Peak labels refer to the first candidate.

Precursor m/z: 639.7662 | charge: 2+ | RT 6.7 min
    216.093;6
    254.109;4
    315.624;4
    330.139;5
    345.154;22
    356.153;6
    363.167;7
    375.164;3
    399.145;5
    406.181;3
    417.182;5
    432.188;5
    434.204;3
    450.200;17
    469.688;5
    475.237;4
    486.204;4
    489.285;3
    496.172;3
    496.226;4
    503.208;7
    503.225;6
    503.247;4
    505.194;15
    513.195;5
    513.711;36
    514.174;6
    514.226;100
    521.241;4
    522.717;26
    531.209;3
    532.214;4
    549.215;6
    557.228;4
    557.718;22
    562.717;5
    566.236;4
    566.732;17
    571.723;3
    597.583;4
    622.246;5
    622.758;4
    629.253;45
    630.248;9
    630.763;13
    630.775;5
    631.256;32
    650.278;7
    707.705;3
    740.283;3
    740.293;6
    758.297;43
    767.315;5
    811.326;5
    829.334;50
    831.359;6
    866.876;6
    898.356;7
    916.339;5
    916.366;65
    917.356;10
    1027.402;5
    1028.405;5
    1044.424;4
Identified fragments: 330.139 = y3 +SSH, 514.226 = y5 +PS, 629.253 = y6 +D, 758.297 = y7 +E, 829.334 = y8 +A, 916.366 = y9 +S, 1044.424 = y10 +Q, 522.717 = y10++, 566.236 = y11++ +S, 363.167 = b3 +FSQ, 450.200 = b4 +S, 521.241 = b5 +A, 650.278 = b6 +E, 740.283 = y7-H2O, 811.326 = y8-H2O, 898.356 = y9-H2O, 1027.402 = y10-NH3, 513.711 = y10-H2O++, 557.228 = y11-H2O++, 557.718 = y11-NH3++, 345.154 = b3-H2O, 432.188 = b4-H2O, 503.225 = b5-H2O, 630.763 = parent-H2O++, 631.256 = parent-NH3++, 1028.405 = y10-NH3 isotope
Putative peptide: FSQSAEDPSSSH, secure, 99%
Mods: none; Theoretical neutral mass: 1277.5160 Da; Precursor mass error: +1.4 ppm; Organism: Mus musculus; Residues whose order the peaks leave open: P8-S9, S10-H12

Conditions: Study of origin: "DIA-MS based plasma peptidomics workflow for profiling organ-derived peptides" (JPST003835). The analysed material came from Mus musculus. Sample details: material: muscle; extract: endogenous peptide extract. Protease digestion: not performed. Which instrument? timsTOF HT.